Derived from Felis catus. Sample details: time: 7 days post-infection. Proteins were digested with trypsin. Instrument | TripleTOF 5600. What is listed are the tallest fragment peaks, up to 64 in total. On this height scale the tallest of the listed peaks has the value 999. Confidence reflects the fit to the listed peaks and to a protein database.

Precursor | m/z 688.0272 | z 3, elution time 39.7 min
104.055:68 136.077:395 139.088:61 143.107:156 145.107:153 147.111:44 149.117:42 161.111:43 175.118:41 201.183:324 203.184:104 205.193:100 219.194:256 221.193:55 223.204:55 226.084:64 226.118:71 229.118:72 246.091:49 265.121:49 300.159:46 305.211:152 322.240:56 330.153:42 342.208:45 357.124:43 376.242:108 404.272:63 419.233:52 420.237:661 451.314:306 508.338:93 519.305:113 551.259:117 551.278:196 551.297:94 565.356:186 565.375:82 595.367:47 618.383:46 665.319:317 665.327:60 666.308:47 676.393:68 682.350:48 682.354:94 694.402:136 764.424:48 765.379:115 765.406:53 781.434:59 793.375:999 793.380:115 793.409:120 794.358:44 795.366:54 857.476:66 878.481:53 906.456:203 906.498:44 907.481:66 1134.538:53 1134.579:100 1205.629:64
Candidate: [iTRAQ8plex]-DMNQILDAYENK[iTRAQ8plex] (prob. 99%)
Precursor error: -3.1 ppm; Cleavages seen: 10 of 11; Protein match: Tryptophan--tRNA ligase, cytoplasmic (WARS1, A0ABI7XNA1)
Matched peaks:
mz,ion
420.24,b1+
136.08,imm(Y)
451.31,y1+
906.46,b5+
551.28,b2+
565.36,y2+
305.21,cleaved tag
694.40,y3+
793.38,b4+
765.38,a4+
1134.58,b7+
682.35,prec-NH3+++
104.06,imm(M)
676.39,y3-H2O+
857.48,y4+
1205.63,b8+
665.33,b3+